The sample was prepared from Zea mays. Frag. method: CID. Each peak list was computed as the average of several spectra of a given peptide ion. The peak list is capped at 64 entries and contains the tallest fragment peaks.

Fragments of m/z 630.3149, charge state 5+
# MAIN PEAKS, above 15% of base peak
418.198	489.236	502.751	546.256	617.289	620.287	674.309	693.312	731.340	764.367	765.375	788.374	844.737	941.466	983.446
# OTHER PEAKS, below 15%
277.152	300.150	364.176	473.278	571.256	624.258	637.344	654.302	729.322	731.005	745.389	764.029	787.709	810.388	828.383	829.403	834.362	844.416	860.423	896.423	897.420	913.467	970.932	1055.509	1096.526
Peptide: GYNVHASVLNPDDKAETEHLVALGAGAGEGR
Probability correct: 0.99
Alternatives: n/a
Modifications: none | Chemical formula: C134H211N41O47 | Backbone bonds with an ion: 15 of 30
Explained peaks: 418.20 y4, 489.24 y5, 546.26 y6, 571.26 b5, 617.29 y7, 674.31 y8, 693.31 b19^3+, 729.32 b7, 731.01 b20^3+, 731.34 b20^3+ isotope, 764.03 b21^3+, 764.37 b21^3+ isotope, 787.71 b22^3+, 810.39 b8-18, 828.38 b8, 844.42 b24^3+, 844.74 b24^3+ isotope, 897.42 b17-18^2+, 913.47 a9, 941.47 b9, 970.93 b18^2+, 1055.51 b10